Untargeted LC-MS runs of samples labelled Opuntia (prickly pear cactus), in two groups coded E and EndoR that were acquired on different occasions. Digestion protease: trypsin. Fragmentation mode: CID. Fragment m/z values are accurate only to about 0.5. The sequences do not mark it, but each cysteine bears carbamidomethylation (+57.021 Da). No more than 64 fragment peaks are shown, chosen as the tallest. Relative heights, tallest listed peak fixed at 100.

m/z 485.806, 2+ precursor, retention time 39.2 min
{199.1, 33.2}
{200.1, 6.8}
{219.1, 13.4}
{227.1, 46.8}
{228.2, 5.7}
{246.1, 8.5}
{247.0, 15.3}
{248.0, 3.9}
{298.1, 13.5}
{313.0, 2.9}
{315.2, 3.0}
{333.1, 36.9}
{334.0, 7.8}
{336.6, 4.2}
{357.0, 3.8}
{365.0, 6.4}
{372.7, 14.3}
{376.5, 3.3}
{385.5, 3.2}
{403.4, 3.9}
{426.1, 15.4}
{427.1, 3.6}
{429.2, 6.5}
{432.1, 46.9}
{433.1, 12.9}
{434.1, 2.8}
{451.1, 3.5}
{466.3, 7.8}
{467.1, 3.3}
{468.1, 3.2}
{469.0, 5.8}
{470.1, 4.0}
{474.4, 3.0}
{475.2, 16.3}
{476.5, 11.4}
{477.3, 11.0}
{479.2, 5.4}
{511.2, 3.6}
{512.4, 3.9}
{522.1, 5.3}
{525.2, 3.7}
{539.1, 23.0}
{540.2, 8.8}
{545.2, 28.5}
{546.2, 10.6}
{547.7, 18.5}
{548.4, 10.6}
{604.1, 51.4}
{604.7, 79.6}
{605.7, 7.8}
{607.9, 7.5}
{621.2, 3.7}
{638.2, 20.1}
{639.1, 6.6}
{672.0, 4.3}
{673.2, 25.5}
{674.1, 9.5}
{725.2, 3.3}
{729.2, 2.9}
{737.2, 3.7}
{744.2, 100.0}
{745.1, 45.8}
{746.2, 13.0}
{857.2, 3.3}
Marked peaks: y2 (246.1); y3 (333.1); y4 (432.1); y5 (545.2); y6 (673.2); y7 (744.2); y7(2+) (372.7); y8(2+) (429.2); b2 (227.1); b3 (298.1); b4 (426.1); b5 (539.1); b6 (638.2); b5-NH3 (522.1); b6-NH3 (621.2); a2 (199.1); a5 (511.2); precursor-H2O(2+) (476.5); b4 iso1 (427.1); y4 iso1 (433.1); b5 iso1 (540.2); y5 iso1 (546.2); b6 iso1 (639.1); y6 iso1 (674.1); y7 iso1 (745.1)
Top candidate: ILAQIVSAR
Assignment confidence: 99%
Formula: C43H79N13O12 | Cleavages seen: 7 of 8 | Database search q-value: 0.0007 | Observed mass: 969.597 Da | Residues whose order the peaks leave open: A8-R9